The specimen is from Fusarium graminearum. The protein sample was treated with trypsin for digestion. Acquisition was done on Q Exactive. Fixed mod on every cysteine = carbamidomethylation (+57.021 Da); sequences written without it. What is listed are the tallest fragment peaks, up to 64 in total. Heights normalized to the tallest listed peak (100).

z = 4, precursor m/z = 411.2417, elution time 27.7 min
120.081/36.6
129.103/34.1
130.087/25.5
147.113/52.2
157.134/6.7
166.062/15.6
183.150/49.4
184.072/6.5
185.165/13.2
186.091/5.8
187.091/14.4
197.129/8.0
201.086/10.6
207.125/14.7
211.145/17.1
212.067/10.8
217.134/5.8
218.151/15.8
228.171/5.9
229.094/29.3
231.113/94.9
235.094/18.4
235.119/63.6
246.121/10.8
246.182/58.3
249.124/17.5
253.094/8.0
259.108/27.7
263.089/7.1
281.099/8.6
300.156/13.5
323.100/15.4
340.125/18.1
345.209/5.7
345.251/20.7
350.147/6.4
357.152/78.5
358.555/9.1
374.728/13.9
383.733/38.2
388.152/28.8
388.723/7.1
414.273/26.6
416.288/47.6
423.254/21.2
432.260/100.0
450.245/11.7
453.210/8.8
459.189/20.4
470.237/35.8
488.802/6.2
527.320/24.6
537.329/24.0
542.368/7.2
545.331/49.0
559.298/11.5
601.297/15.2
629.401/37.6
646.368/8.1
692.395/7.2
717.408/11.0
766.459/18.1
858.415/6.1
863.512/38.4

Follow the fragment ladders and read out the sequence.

The neutral mass is 1640.938 Da for the 4+ precursor at m/z 411.2417.

y ions in order from the C-terminus, measured from water plus a proton (19.018):
y1 147.113: +128.095 = K
y2 218.151: +71.038 = A
y4 414.273: +196.122 = tentatively P + V, order unknown
y5 542.368: +128.095 = K
y6 629.401: +87.033 = S
y7 766.459: +137.058 = H
y8 863.512: +97.053 = P
MH+ minus the last y ion: 778.43 = an unread stretch

b series, read from the N-terminus, beginning at a proton (1.007):
b2 229.094: +228.087 = tentatively M + P, or N + N, order unknown
b3 357.152: +128.058 = Q
b4 470.237: +113.085 = L/I

Across the two ladders, b 470.237 to the complement of y 863.512: 309.20 = an unread stretch

Putting the steps together: <228.087>QL<309.20>PHSK<196.122>AK. This is not a full sequence. Any L could be I.

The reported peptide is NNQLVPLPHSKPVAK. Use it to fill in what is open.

The gap of 228.087 is NN, calculated 228.086.
The gap of 309.20 is VPL, calculated 309.205.
The gap of 196.122 is PV, calculated 196.121.
Whole peptide: calculated 1640.936 Da, measured 1640.938.

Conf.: high
Labelled peaks: 129.103 = y1-H2O, 130.087 = y1-NH3, 147.113 = y1, 183.150 = int. PL-CO, 197.129 = int. VP, 207.125 = int. PH-CO, 211.145 = int. PL, 212.067 = b2-NH3, 218.151 = y2, 229.094 = b2, 235.119 = int. PH, 340.125 = b3-NH3, 357.152 = b3, 358.555 = y10+++, 374.728 = y7-H2O++, 383.733 = y7++, 414.273 = y4, 423.254 = y8-H2O++, 432.260 = y8++, 450.245 = int. PHSK, 453.210 = b4-NH3, 470.237 = b4, 488.802 = y9++, 537.329 = y10++, 542.368 = y5, 629.401 = y6, 646.368 = int. PHSKPV, 766.459 = y7, 863.512 = y8